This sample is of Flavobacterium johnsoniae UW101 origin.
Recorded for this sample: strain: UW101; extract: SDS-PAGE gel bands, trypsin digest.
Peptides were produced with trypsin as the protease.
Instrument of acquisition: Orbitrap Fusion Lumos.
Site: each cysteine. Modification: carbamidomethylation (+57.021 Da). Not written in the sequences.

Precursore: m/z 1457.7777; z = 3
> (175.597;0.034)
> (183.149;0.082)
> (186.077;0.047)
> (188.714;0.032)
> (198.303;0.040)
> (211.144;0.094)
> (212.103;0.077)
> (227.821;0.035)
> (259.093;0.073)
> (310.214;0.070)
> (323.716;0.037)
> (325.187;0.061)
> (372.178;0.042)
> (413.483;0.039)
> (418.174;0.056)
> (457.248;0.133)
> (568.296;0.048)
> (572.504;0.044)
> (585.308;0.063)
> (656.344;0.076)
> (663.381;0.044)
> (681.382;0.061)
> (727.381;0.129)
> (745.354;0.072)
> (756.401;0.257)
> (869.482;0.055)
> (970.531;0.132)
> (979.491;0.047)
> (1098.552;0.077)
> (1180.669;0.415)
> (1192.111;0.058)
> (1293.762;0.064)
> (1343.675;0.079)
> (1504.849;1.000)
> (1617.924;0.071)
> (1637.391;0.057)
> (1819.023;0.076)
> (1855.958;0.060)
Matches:
* EEIPLVM[+15.9949]QAAPADVYAQIEKDLIEAIPNLPITLPANELGR	fairly high
Mods: oxidation on M7
Chemical formula: C196H320N48O62S
Mass error: +0.7 ppm
Explained intensity: 77%
Bond coverage: 11 of 39
From protein: RagB/SusD domain protein (Fjoh_1561, A5FJL9)
Species: Flavobacterium johnsoniae
Observed mass: 4370.311 Da
Order taken from the database: P4-V6, M7-A10, P11-A25, P27-N28, P30-I31, P34-R40
Marked peaks: 756.401 (y7) | 869.482 (y8) | 970.531 (y9) | 1180.669 (y11) | 1293.762 (y12) | 1504.849 (y14) | 1617.924 (y15) | 1637.391 (y30++) | 259.093 (b2) | 372.178 (b3) | 681.382 (b6) | 1098.552 (b10) | 183.149 (internal IP-CO) | 211.144 (internal IP) | 212.103 (internal PN) | 310.214 (internal PLV) | 325.187 (internal IPN) | 418.174 (internal M[+15.9949]QAA) | 457.248 (internal PLVM[+15.9949]) | 585.308 (internal PLVM[+15.9949]Q) | 656.344 (internal PLVM[+15.9949]QA)